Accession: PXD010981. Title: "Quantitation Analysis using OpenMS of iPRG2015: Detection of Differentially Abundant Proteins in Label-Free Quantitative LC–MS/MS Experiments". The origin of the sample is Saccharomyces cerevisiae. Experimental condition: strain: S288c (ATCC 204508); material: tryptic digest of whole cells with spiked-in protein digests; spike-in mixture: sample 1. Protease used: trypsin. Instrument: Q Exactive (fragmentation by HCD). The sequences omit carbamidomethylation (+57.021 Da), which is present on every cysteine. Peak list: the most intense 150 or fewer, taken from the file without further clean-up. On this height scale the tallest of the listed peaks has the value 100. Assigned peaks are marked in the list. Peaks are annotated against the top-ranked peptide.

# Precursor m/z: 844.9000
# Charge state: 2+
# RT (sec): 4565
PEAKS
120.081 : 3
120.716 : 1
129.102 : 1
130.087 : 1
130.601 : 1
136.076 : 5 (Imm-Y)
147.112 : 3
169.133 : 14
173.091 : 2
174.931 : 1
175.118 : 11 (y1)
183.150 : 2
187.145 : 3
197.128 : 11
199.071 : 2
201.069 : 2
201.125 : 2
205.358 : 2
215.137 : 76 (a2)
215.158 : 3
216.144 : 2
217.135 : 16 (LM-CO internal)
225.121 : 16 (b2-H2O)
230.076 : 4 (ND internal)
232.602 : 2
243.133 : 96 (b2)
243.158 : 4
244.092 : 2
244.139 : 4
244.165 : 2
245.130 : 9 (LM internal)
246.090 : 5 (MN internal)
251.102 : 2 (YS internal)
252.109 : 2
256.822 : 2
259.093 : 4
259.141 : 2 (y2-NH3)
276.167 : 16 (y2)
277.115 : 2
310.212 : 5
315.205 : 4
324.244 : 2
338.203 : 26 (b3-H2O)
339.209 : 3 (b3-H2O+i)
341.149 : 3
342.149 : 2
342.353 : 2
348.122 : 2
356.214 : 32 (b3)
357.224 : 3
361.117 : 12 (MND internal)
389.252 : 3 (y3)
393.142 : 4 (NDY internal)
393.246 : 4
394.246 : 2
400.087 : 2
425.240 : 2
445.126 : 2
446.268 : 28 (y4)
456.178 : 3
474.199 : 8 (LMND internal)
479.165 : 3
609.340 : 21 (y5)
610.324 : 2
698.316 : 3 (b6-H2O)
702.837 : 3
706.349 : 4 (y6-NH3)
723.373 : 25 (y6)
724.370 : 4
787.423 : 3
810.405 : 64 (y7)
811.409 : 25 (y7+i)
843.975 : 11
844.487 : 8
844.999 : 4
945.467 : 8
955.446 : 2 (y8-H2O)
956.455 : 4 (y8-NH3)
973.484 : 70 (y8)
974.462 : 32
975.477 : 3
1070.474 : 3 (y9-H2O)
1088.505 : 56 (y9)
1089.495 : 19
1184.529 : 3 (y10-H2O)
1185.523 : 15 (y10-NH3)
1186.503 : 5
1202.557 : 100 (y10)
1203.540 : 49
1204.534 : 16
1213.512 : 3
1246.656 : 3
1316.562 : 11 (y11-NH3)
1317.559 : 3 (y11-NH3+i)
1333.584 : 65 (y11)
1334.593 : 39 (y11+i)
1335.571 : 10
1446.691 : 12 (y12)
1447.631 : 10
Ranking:
1. ELLMNDYSNYGLTR	0.99
Formula: C73H113N19O25S; Precursor mass error: -1.3 ppm; Share of listed intensity explained: 74%; Cleavages seen: 12 of 13; From protein: Imidazole glycerol phosphate synthase hisHF (HIS7, P33734); Protein positions: 225-238; Order taken from the database: E1-L2